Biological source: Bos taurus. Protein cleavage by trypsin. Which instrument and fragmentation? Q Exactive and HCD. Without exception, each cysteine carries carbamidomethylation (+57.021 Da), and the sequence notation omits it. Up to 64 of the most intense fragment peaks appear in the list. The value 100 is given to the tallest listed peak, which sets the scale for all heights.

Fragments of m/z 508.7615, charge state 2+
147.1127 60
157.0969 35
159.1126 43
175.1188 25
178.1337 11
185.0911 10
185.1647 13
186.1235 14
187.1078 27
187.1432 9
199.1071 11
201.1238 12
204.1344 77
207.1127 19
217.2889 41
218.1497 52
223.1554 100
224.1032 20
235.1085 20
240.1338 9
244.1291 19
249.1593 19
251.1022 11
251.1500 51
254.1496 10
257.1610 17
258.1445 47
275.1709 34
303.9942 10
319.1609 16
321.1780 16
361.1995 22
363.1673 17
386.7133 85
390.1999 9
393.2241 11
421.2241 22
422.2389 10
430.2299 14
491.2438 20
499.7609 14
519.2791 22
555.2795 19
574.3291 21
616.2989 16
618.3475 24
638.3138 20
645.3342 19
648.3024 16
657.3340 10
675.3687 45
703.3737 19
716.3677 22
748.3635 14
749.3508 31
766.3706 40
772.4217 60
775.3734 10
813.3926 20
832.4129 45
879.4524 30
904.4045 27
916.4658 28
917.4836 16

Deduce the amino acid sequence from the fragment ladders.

The 2+ precursor at m/z 508.7615 corresponds to a neutral mass of 1015.508 Da.

y fragments, read from the C-terminus, starting with one water and one proton (19.018):
y1 147.1127: +128.0949 = K
y2 204.1344: +57.0217 = G
y3 319.1609: +115.0265 = D
y4 390.1999: +71.0390 = A
y5 491.2438: +101.0439 = T
y6 638.3138: +147.0700 = F
y7 766.3706: +128.0568 = Q
y8 879.4524: +113.0818 = L/I
Step from the final y ion to the whole peptide (MH+): 137.06 = H

The b-ion series, read from the N-terminus, with a start of 1.007 (one proton):
b2 251.1500: +250.1427 = perhaps H + L/I (order unknown)
b(n) 813.3926: +562.2426 = unidentified residues
Remainder from the last b ion to MH+ minus water: 185.11 = perhaps G + K (order unknown)

HIQFTADGK, calculated mass 1015.509 Da, is the peptide that was matched. The mass differences alone cannot distinguish L from I.

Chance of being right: 99%
Peaks accounted for: {"147.1127": "y1", "186.1235": "y2-H2O", "187.1078": "y2-NH3", "204.1344": "y2", "223.1554": "a2", "251.1500": "b2", "319.1609": "y3", "361.1995": "b3-H2O", "390.1999": "y4", "491.2438": "y5", "499.7609": "precursor-H2O²⁺", "638.3138": "y6", "748.3635": "y7-H2O", "749.3508": "y7-NH3", "766.3706": "y7", "813.3926": "b7", "879.4524": "y8"}